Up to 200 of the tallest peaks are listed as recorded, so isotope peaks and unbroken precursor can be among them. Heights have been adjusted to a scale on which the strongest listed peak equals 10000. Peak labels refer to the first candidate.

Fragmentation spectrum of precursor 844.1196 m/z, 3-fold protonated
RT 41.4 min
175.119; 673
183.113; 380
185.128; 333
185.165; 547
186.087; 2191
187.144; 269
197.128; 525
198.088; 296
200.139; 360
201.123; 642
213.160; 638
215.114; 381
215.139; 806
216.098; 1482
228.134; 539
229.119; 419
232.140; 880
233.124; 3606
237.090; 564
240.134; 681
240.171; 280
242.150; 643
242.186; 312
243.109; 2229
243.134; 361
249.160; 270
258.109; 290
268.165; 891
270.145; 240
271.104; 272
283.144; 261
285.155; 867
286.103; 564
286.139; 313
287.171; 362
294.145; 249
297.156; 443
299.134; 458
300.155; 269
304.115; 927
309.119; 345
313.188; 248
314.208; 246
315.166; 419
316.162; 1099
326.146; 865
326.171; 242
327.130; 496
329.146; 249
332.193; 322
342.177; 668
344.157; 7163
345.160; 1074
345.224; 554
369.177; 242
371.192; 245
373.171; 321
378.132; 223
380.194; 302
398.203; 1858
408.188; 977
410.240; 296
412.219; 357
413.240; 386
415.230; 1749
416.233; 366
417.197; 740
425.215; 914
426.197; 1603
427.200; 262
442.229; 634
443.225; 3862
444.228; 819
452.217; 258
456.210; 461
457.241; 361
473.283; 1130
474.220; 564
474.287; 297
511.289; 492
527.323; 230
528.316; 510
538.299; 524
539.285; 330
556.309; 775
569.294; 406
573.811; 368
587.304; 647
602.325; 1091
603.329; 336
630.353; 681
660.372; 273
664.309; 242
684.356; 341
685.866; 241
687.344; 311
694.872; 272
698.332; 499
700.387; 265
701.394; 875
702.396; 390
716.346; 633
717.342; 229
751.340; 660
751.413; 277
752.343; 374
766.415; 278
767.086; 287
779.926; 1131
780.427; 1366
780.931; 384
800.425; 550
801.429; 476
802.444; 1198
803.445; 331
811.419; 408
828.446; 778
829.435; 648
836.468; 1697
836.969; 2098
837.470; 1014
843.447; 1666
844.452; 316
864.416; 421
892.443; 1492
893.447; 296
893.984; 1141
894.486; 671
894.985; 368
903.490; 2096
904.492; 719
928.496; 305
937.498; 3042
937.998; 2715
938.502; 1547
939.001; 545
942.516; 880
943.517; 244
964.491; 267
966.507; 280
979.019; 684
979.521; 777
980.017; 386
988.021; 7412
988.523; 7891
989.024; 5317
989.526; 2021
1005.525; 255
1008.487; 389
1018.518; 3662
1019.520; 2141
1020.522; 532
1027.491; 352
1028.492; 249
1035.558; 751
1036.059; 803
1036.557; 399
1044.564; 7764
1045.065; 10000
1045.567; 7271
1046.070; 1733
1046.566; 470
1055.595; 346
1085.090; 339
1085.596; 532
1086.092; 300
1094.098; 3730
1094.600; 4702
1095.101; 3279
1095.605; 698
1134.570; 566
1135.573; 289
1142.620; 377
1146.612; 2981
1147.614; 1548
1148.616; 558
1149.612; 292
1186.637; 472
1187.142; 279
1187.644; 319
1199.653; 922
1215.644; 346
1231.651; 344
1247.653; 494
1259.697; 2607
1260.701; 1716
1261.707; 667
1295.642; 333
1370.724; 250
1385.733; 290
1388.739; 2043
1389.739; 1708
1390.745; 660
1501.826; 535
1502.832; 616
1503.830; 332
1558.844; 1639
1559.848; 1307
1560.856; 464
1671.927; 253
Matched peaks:
* 1045.065 = y19(2+) M+1
* 988.523 = y18(2+) M+1
* 1044.564 = y19(2+)
* 988.021 = y18(2+)
* 1045.567 = y19(2+) M+2
* 344.157 = b4
* 989.024 = y18(2+) M+2
* 1094.600 = y20(2+) M+1
* 443.225 = b5
* 1094.098 = y20(2+)
* 1018.518 = y9
* 1095.101 = y20(2+) M+2
* 937.498 = y17(2+)
* 1146.612 = y10
* 937.998 = y17(2+) M+1
* 1259.697 = y11
* 243.109 = int. GGQ
* 186.087 = int. GQ
* 1019.520 = y9 M+1
* 836.969 = y15(2+) M+1
* 903.490 = y8
* 1388.739 = y12
* 989.526 = y18(2+) M+3
* 415.230 = a5
* 1046.070 = y19(2+) M+3
* 1260.701 = y11 M+1
* 1389.739 = y12 M+1
* 836.468 = y15(2+)
* 1558.844 = y14
* 426.197 = b5-NH3
* 1147.614 = y10 M+1
* 938.502 = y17(2+) M+2
* 216.098 = b3
* 780.427 = y14(2+) M+1
* 1559.848 = y14 M+1
* 802.444 = y7
* 893.984 = y16(2+)
* 779.926 = y14(2+)
* 473.283 = y4
* 316.162 = a4
* 602.325 = y5
* 345.160 = b4 M+1
* 837.470 = y15(2+) M+2
* 304.115 = int. TSD
* 425.215 = b5-H2O
* 232.140 = y2
* 701.394 = y6
* 285.155 = int. GQV
* 326.146 = b4-H2O
* 444.228 = b5 M+1
* 215.139 = int. IT
* 1036.059 = y19-H2O(2+) M+1
* 979.521 = y18-H2O(2+) M+1
* 556.309 = b6
* 1035.558 = y19-H2O(2+)
* 417.197 = int. ITSD
* 904.492 = y8 M+1
* 1095.605 = y20(2+) M+3
* 979.019 = y18-H2O(2+)
* 630.353 = y11(2+)
* 175.119 = y1
* 894.486 = y16(2+) M+1
* 342.177 = int. GGQV
* 1261.707 = y11 M+2
* 1390.745 = y12 M+2
* 242.150 = int. QL
* 201.123 = int. TV
* 213.160 = int. VI
* 1502.832 = y13 M+1
* 286.103 = int. TSD-H2O
* 1148.616 = y10 M+2
* 345.224 = y3
* 185.165 = int. VI-CO
* 939.001 = y17(2+) M+3
* 228.134 = int. QV
* 1501.826 = y13
* 1020.522 = y9 M+2
* 1085.596 = y20-H2O(2+) M+1
* 197.128 = int. IT-H2O
* 538.299 = b6-H2O
* 528.316 = a6
* 327.130 = b4-NH3
* 1186.637 = y22(2+)
* 1560.856 = y14 M+2
* 229.119 = int. DL
* 1036.557 = y19-H2O(2+) M+2
* 702.396 = y6 M+1
* 980.017 = y18-H2O(2+) M+2
* 413.240 = int. LGLE
* 780.931 = y14(2+) M+2
* 215.114 = y2-NH3
* 183.113 = int. TV-H2O
* 573.811 = y10(2+)
* 894.985 = y16(2+) M+2
* 416.233 = a5 M+1
* 243.134 = int. LE
* 200.139 = int. QV-CO
* 1085.090 = y20-H2O(2+)
* 603.329 = y5 M+1
* 1503.830 = y13 M+2
* 803.445 = y7 M+1
* 539.285 = b6-NH3
* 373.171 = int. SDLG
* 1187.644 = y22(2+) M+2
* 286.139 = int. DLG
* 242.186 = int. LK
* 928.496 = y17-H2O(2+)
* 1086.092 = y20-H2O(2+) M+2
* 474.287 = y4 M+1
* 198.088 = b3-H2O
* 1149.612 = y10 M+3
* 258.109 = int. EQ
* 1187.142 = y22(2+) M+1
* 751.413 = y13(2+)
* 694.872 = y12(2+)
* 187.144 = int. IT-CO
* 300.155 = int. GLE
* 427.200 = b5-NH3 M+1
* 1671.927 = y15
* 1370.724 = y12-H2O
* 314.208 = int. VIT
* 371.192 = int. EQL
* 685.866 = y12-H2O(2+)
Candidate peptides:
  TGGQVITSDLGLELKDTTVEQLGR	99%
Mods: none | Calculated mass: 2529.3286 Da | Precursor error: +3.3 ppm | Matched intensity: 81% | Bonds covered: 22 of 23 | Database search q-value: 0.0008 | Source protein: Chaperonin GroEL (groEL, P48212) | Location: 294-317 | Taxon: Acetivibrio thermocellus | Neutral mass: 2529.337 Da | Peptide ends: one end was not made by the enzyme | Residues the ladder does not order: T1-G2

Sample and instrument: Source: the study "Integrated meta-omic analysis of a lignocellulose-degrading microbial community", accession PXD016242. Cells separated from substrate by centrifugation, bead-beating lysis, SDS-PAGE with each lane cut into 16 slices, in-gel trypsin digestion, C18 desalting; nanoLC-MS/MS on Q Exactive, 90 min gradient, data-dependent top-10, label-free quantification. Conditions of this sample: organism: SEM1b microbial consortium (Ruminiclostridium thermocellum, Coprothermobacter proteolyticus, Methanothermobacter thermautotrophicus and others); material: cells from culture; medium: spruce cellulose medium; time: 38 h. Protein cleavage by trypsin. Fragmentation by HCD; spectra measured on Q Exactive.